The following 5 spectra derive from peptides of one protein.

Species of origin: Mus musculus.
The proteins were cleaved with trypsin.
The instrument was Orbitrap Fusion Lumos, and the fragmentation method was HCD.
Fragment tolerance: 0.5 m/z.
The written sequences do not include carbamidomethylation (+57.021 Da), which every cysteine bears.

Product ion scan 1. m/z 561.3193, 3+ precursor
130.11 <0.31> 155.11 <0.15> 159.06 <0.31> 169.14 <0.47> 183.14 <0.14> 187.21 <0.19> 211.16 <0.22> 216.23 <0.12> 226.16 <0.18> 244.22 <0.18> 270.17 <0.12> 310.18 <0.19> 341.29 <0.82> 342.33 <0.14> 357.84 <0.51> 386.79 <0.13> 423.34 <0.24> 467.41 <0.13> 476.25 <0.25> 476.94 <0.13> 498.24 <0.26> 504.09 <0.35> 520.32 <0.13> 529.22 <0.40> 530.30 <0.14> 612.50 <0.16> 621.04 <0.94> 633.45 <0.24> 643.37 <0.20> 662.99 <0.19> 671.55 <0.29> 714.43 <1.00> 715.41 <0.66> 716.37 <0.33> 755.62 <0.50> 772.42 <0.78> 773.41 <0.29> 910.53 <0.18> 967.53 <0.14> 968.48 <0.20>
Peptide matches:
1. RALSTWGPVPYLPPK 0.99
Ions assigned: imm(W) (159.06) | b2-NH3 (211.16) | y2-H2O (226.16) | y2 (244.22) | y3 or b3 (341.29) | y6++ (357.84) | b7++ (386.79) | b5 (529.22) | b5 M+1 (530.30) | y12++ or b12++ (671.55) | y6 (714.43) | b7 (772.42) | b7 M+1 (773.41) | y8 (910.53) | y9 (967.53) | b9 (968.48)

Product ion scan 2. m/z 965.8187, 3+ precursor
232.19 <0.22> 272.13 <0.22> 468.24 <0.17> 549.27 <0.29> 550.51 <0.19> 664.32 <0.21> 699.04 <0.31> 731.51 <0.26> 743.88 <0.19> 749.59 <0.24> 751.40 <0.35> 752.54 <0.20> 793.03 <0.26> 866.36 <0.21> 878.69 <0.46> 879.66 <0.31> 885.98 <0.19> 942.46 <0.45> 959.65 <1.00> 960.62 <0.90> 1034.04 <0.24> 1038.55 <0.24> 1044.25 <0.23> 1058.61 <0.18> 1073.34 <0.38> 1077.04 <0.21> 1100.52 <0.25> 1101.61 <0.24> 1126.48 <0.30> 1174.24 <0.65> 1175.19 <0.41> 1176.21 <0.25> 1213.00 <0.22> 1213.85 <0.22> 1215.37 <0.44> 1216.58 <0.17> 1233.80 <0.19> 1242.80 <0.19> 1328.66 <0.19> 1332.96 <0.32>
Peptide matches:
1. IKGIHPYHSLSYTSGDTATDSPVHVGR 0.99
Ions assigned: y2 (232.19) | y4 (468.24) | y6 (664.32) | b12++ (699.04) | b13++ (749.59) | y7 (751.40) | y7 M+1 (752.54) | b14++ (793.03) | b16++ (878.69) | y10 (1038.55) | y20++ (1044.25) | b20++ (1073.34) | y22++ (1174.24) | b11 or y23-H2O++ (1233.80) | y23++ (1242.80) | b25++ (1332.96)

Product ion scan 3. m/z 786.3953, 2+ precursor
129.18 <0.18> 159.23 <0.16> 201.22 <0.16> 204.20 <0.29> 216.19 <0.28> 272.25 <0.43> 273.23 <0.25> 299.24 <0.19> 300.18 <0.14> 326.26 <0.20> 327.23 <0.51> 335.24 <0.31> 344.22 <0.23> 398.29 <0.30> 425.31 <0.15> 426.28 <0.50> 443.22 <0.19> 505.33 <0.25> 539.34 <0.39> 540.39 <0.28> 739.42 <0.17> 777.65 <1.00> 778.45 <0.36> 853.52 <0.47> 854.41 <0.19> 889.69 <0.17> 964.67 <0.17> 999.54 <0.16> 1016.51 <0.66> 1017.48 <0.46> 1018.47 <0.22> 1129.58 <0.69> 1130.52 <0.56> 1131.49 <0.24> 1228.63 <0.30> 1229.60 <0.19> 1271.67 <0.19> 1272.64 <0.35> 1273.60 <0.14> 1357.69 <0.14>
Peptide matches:
1. QSGAVLYNSFGIMGK 0.99
Ions assigned: y1-H2O (129.18) | y2 (204.20) | b2 (216.19) | b4-H2O (326.26) | b4-NH3 (327.23) | y3 (335.24) | b4 (344.22) | b5-H2O (425.31) | b5-NH3 (426.28) | b5 (443.22) | y5 (505.33) | b6-NH3 (539.34) | y7 (739.42) | precursor-H2O++ (777.65) | y8 (853.52) | y8 M+1 (854.41) | y9-NH3 (999.54) | y9 (1016.51) | y9 M+1 (1017.48) | y10 (1129.58) | y10 M+1 (1130.52) | y11 (1228.63) | y11 M+1 (1229.60)

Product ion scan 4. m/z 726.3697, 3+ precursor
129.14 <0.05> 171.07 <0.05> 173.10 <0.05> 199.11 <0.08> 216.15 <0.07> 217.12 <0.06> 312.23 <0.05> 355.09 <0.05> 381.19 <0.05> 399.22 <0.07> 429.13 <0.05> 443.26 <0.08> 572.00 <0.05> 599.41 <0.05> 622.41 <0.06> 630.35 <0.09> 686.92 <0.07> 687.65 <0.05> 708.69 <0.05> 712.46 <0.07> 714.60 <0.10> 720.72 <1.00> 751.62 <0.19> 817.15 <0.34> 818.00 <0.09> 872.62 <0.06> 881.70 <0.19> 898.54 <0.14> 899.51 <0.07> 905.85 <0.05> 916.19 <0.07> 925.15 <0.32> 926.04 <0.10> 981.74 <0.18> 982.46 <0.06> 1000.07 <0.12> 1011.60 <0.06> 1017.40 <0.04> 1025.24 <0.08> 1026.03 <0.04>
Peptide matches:
1. QSLSEMEETMLSVLRPAQK 0.99
Ions assigned: y1-H2O (129.14) | b2-NH3 (199.11) | b2 (216.15) | b3-NH3 (312.23) | b4-NH3 (399.22) | y4 (443.26) | y10++ (572.00) | y5 (599.41) | y11++ (622.41) | y12++ (686.92) | y6 (712.46) | precursor-H2O+++ (720.72) | y13++ (751.62) | y14++ (817.15) | y15-H2O++ (872.62) | y15++ (881.70) | y8 (898.54) | y8 M+1 (899.51) | y16++ (925.15) | y17++ (981.74) | y9 (1011.60) | b9-H2O (1017.40) | y18++ (1025.24)

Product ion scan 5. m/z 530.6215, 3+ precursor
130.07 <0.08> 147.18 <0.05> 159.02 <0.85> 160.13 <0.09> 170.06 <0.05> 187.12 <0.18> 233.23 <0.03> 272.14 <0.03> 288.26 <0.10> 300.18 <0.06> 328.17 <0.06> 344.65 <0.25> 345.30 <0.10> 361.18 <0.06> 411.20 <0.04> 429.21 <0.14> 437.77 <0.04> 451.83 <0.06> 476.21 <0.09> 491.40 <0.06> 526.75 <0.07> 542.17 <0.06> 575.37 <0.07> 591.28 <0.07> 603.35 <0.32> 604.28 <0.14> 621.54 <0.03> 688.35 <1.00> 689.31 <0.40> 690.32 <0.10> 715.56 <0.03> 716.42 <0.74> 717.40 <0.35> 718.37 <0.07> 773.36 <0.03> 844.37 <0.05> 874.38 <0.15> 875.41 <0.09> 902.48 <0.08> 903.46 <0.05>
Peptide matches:
1. RLWFLWPDDTLK 0.99
Ions assigned: y1-NH3 (130.07) | y1 (147.18) | imm(W) (159.02) | y6++ (344.65) | y3 (361.18) | y7-NH3++ or y7-H2O++ (429.21) | y7++ (437.77) | b6++ (451.83) | y4 (476.21) | b7-H2O++ (491.40) | a4 (575.37) | y5 (591.28) | b4 (603.35) | b4 M+1 (604.28) | y6 (688.35) | y6 M+1 (689.31) | b5 (716.42) | y7 (874.38) | y7 M+1 (875.41) | b6 (902.48) | b6 M+1 (903.46)

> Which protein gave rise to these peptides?
Bridge-like lipid transfer protein family member 1 (Bltp1, A2AAE1).